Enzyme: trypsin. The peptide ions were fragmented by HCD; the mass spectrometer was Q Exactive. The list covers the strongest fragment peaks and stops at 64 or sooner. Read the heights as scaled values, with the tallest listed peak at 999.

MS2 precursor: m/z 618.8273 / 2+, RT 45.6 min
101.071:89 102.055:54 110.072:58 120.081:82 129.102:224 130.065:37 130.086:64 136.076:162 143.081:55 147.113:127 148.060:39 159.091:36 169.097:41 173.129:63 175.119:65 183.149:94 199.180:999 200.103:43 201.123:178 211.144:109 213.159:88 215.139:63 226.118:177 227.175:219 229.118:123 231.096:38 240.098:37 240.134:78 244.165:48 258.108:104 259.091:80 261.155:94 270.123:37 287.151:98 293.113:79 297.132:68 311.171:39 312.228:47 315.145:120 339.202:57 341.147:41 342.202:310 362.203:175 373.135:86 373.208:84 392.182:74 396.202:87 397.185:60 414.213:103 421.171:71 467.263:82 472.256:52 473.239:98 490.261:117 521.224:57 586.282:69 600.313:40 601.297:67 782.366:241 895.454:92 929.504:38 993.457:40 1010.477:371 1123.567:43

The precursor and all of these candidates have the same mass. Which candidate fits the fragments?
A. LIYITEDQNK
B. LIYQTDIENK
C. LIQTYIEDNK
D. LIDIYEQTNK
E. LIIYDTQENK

Choice D (LIDIYEQTNK). Ion types: b and y; matched: 5 for A, 5 for B, 5 for C, 10 for D and 5 for E.

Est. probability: 99%
Labelled peaks:
y1 147.113
y2 261.155
y3 362.203
y4 490.261
y6 782.366
y7 895.454
y8 1010.477
y9 1123.567
b2 227.175
b3 342.202
y1-18 129.102
y1-17 130.086
y4-18 472.256
y4-17 473.239
y5-18 601.297
y8-17 993.457
a2 199.180
int ID-28 201.123
int ID 229.118
int EQ-18 240.098
int EQ 258.108
int YE 293.113
int DIY 392.182
int YEQ 421.171
int DIYE 521.224
Imm-Q 101.071
Imm-E 102.055
Imm-Y 136.076